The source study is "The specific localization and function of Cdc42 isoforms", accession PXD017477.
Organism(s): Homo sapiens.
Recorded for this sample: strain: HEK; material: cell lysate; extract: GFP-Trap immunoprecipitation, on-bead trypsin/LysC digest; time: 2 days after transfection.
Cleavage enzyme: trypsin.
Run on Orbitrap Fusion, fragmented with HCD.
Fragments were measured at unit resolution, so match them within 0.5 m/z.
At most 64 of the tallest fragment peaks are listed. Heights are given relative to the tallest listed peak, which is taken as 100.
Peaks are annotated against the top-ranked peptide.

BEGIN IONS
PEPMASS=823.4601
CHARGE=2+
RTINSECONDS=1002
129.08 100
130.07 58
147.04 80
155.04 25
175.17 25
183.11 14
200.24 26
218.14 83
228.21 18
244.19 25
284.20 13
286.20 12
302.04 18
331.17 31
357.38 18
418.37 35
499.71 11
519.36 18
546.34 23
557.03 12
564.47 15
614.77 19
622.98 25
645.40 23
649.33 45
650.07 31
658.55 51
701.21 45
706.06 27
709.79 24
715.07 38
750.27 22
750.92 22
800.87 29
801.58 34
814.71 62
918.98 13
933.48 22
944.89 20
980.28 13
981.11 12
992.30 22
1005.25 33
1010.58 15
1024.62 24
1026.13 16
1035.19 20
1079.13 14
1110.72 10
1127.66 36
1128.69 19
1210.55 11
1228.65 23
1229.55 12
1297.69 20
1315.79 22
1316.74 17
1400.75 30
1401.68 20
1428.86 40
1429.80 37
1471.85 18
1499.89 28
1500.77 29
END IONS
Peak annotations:
y1 +K 147.04
y2 +A 218.14
y3 +L 331.17
y4 +S 418.37
y5 +T 519.36
y9 933.48
y12++ +AER 645.40
b2 +VK 228.21
b3 +E 357.38
b10 1127.66
b10++ 564.47
b11 +T 1228.65
b12 +S 1315.79
b12++ 658.55
b13 +L 1428.86
b13++ 715.07
b14 +A 1499.89
y1-H2O 129.08
b10-NH3 1110.72
b11-H2O 1210.55
b12-H2O 1297.69
a14 1471.85
a2 or y2-H2O 200.24
parent-H2O++ 814.71
b10 isotope 1128.69
b11 isotope 1229.55
b12 isotope 1316.74
b13 isotope 1429.80
b14 isotope 1500.77
ID: VKEAERDVSLTSLAK - confident, 99%
Modifications: none; Theoretical neutral mass: 1644.9046 Da; Mass error: +0.6 ppm; Explained intensity: 54%; Backbone bonds with an ion: 8 of 14; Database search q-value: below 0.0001; Protein match: Gem-associated protein 4 (GEMIN4, P57678); Position in protein: 293-307; Species: Homo sapiens